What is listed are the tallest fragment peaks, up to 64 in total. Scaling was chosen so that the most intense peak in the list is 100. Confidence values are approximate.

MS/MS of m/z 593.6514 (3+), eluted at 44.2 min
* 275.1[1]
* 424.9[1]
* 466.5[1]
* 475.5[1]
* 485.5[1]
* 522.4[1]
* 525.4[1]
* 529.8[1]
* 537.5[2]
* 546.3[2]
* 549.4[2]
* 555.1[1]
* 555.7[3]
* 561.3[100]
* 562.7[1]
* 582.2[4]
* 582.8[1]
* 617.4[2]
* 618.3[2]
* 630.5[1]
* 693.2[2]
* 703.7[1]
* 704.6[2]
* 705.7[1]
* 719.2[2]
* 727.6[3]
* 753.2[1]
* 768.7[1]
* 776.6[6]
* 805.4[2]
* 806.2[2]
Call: VQS[Phospho]AEKLAAALAAAEKK
Chance of being right: 99%
Mods: phosphorylation on S3
Monoisotopic mass: 1777.9339 Da
Bonds covered: 2 of 16
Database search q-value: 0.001
From protein: Microtubule-associated serine/threonine-protein kinase 2 (Mast2, Q60592)
Location: 1343-1359
Neutral mass: 1777.932 Da
Stretches of unproven order: V1-Q2, S3-L11, A12-K17
What each peak is: y15++ (776.6); b11++ (582.2); y15-H3PO4++ (727.6); prec-H3PO4+++ (561.3)

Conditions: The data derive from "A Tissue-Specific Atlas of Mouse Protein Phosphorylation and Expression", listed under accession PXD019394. The sample was prepared from Mus musculus. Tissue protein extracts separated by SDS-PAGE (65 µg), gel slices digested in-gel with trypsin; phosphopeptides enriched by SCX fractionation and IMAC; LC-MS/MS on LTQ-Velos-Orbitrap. Sample conditions: run type: fraction series; material: testis; extract: phosphopeptides, SCX-IMAC enrichment; fraction: 12. Enzymatic digestion was performed using trypsin. Fragmented using CID. Fragments were measured at unit resolution, so match them within 0.5 m/z.